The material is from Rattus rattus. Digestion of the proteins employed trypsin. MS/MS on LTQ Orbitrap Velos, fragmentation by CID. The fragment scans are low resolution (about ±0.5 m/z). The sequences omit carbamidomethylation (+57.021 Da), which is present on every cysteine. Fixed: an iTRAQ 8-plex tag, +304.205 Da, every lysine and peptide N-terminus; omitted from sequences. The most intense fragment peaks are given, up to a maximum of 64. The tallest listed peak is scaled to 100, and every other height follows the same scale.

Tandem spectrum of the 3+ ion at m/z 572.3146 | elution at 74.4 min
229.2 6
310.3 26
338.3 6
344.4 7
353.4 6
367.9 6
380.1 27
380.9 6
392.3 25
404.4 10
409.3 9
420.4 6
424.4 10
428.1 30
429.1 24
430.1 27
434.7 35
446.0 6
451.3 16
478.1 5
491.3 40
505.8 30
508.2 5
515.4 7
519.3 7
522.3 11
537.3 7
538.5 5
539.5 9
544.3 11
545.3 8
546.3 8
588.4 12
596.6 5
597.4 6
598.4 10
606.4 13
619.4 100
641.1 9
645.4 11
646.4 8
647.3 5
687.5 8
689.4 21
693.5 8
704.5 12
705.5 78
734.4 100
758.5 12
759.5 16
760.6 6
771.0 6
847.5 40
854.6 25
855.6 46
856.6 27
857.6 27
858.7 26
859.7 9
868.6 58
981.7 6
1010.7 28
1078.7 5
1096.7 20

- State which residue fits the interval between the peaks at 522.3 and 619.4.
  Between the peaks lies a gap of 97.1, matching proline (P), for which the residue mass is 97.1.

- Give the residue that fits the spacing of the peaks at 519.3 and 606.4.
  That is a gap of 87.1, so it matches serine (S) (residue mass 87.0).

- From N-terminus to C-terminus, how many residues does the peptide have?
  It contains 12 residues.

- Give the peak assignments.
  y5++ at 310.3; y2 at 338.3; y6++ at 367.9; y3-NH3 at 392.3; b1 at 404.4; y3 at 409.3; y7++ at 424.4; b6++ or a2 at 491.3; y8++ at 505.8; b2 at 519.3; y4 at 522.3; b3-H2O or b8-H2O++ at 588.4; b8++ at 597.4; b3 at 606.4; y5 at 619.4; b4-H2O at 687.5; b10++ at 689.4; b4 at 705.5; y6 at 734.4; b11++ at 771.0; y7 at 847.5; b5 at 868.6; b6 at 981.7; y8 at 1010.7; b7-H2O at 1078.7; b7 at 1096.7

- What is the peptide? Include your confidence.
  VDSVYLDPLAYR (confidence 0.99)

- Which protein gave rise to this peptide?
  Gasdermin E (Gsdme, F1MAG0, Rattus norvegicus), residues 250 to 261.

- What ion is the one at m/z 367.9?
  Peak at m/z 367.9, assigned y6++: the last 6 residues (DPLAYR), charge 2+.